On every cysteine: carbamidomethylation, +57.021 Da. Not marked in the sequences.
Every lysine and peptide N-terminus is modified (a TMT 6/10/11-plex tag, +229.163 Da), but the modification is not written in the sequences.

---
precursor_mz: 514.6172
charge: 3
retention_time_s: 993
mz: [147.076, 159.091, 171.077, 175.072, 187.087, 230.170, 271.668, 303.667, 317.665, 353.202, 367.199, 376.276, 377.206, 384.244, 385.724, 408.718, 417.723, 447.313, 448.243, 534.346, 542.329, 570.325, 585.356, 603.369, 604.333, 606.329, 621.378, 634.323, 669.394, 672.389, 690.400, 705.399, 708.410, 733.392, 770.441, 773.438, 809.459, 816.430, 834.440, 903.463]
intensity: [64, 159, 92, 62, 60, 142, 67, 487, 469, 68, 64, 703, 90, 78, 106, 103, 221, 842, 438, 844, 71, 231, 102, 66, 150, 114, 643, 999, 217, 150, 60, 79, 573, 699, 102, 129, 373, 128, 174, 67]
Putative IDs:
  M[Oxidation]AWVTSSSAK | almost certain
PTMs: oxidation on M1; Molecular formula: C62[13C]8H114N14[15N]2O20S; Theoretical neutral mass: 1540.8325 Da; Matched intensity: 77%; Bonds covered: 9 of 9; Protein match: Uncharacterized protein (CHLRE_13g577352v5, A0A2K3D081); Protein's organism: Chlamydomonas reinhardtii; Order not shown by the fragments: none
Explained peaks: int(SS-CO) at 147.076, immonium W at 159.091, int(SS) at 175.072, whole tag at 230.170, y1 at 376.276, b1 at 377.206, b2-CH4SO at 384.244, y2 at 447.313, b2 at 448.243, y3 at 534.346, b3-CH4SO at 570.325, y4-H2O at 603.369, a3 at 606.329, y4 at 621.378, b3 at 634.323, b4-CH4SO at 669.394, y5-H2O at 690.400, a4 at 705.399, y5 at 708.410, b4 at 733.392, b5-CH4SO at 770.441, y6 at 809.459, b5-H2O at 816.430, b5 at 834.440, b6-H2O at 903.463

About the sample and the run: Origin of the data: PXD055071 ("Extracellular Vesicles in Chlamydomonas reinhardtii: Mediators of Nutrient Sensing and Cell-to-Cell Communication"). The sample under study is from Chlamydomonas reinhardtii. Sample conditions: material: extracellular vesicles from culture medium. Enzyme: trypsin. Mass spectrometer Orbitrap Fusion, fragmentation HCD.